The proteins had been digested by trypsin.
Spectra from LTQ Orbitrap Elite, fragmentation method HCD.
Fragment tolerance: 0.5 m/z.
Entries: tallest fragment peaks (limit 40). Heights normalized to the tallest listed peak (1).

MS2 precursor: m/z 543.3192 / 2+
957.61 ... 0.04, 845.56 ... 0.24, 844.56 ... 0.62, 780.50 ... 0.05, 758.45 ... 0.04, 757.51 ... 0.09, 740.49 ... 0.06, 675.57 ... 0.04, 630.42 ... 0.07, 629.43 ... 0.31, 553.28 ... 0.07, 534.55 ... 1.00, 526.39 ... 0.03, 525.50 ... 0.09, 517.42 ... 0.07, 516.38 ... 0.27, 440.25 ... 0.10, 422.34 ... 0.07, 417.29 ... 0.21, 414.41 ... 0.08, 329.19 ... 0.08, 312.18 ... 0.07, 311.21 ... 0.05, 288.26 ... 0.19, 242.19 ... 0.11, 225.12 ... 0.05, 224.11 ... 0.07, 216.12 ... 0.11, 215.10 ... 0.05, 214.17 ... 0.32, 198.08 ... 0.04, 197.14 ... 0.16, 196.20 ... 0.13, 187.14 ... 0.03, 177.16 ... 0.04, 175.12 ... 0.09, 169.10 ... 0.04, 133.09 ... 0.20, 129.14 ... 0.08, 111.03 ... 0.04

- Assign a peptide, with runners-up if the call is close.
  QISQLVEIR
How sure: 99%
Could also be: none

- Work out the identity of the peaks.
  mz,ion
175.12,y1
288.26,y2
417.29,y3
516.38,y4
629.43,y5
757.51,y6
844.56,y7
957.61,y8
242.19,b2
329.19,b3
740.49,y6-NH3
224.11,b2-H2O
311.21,b3-H2O
312.18,b3-NH3
440.25,b4-NH3
553.28,b5-NH3
780.50,b7-H2O
214.17,a2
534.55,precursor-H2O^2
517.42,y4 M+1
630.42,y5 M+1
758.45,y6 M+1
845.56,y7 M+1

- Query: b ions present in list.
  b2 and b3.